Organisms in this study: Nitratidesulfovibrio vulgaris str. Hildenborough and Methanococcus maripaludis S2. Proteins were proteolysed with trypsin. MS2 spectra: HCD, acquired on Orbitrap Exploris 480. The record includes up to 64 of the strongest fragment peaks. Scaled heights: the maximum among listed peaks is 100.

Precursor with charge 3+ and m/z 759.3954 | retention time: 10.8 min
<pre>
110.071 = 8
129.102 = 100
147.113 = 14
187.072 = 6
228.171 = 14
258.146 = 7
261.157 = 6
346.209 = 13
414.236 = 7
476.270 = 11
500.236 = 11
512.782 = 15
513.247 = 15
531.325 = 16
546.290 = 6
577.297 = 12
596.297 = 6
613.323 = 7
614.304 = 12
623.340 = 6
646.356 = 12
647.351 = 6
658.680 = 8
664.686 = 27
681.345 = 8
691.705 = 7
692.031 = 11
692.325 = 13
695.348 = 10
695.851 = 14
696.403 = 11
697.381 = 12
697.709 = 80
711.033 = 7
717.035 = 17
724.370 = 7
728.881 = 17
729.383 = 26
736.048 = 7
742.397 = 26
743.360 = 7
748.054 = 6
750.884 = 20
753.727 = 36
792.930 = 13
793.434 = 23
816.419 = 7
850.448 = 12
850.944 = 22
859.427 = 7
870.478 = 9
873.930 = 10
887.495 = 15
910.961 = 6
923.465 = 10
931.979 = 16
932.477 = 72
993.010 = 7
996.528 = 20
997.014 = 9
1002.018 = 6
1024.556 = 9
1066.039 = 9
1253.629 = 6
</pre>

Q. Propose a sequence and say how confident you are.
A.
#1 ADVKYDKPTAYHQLDGKAQK	99%

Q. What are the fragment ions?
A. immonium H = 110.071, y1-H2O = 129.102, y1 = 147.113, b2 = 187.072, a3 = 258.146, y3 = 346.209, b4 = 414.236, y9²⁺ = 512.782, y5 = 531.325, b5 = 577.297, y6 = 646.356, b6 = 692.325, b12²⁺ = 695.348, b12²⁺ iso1 = 695.851, y13²⁺ = 728.881, y13²⁺ iso1 = 729.383, parent-NH3³⁺ = 753.727, y14²⁺ = 792.930, y14²⁺ iso1 = 793.434, y15²⁺ = 850.448, y15²⁺ iso1 = 850.944, y8-NH3 = 870.478, y8 = 887.495, y16-NH3²⁺ = 923.465, y16²⁺ = 931.979, b18-NH3²⁺ = 993.010, y9 = 1024.556

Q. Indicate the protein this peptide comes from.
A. DNA-directed RNA polymerase subunit Rpo1N (rpoA1, Q6LXI8, Methanococcus maripaludis), residues 157 to 176.

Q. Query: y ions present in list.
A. y1, y3, y5, y6, y8, y9, y13, y14, y15 and y16.

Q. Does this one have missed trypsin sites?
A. 2, on the C-terminal side of K4 and K17.

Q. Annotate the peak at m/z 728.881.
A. The ion at m/z 728.881 is y13²⁺, corresponding to the last 13 residues (PTAYHQLDGKAQK), charge 2+.